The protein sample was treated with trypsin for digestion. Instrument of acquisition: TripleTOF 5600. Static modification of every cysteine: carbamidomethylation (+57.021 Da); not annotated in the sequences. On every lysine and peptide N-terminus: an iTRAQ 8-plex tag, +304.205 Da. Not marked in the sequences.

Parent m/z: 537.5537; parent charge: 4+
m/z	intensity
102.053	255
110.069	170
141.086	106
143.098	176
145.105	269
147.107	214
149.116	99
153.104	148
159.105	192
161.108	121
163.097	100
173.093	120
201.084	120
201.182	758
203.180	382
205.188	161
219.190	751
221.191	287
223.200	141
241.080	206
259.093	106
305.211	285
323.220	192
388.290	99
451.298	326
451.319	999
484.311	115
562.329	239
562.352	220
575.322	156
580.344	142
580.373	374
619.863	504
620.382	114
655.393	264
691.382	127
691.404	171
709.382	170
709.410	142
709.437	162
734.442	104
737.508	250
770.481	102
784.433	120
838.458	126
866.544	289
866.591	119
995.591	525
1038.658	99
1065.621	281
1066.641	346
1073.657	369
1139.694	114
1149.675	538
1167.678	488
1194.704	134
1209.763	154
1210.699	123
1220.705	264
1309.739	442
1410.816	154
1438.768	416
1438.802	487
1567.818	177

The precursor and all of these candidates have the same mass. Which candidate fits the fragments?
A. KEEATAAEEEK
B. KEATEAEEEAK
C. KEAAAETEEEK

(A)
Matching b and y ions: 14 for A, 6 for B and 10 for C.

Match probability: 99%
Interpreted peaks: 451.319: y1, 1149.675: b5-H2O, 995.591: b3, 619.863: b6²⁺, 1167.678: b5, 1438.802: b8, 1309.739: b7, 1066.641: b4, 866.544: b2, 305.211: tag ion, 655.393: b7²⁺, 1220.705: b6-H2O, 737.508: b1, 562.352: y2-H2O, 1567.818: b9, 709.410: y3, 691.382: y3-H2O, 838.458: y4, 784.433: b9²⁺, 1139.694: a5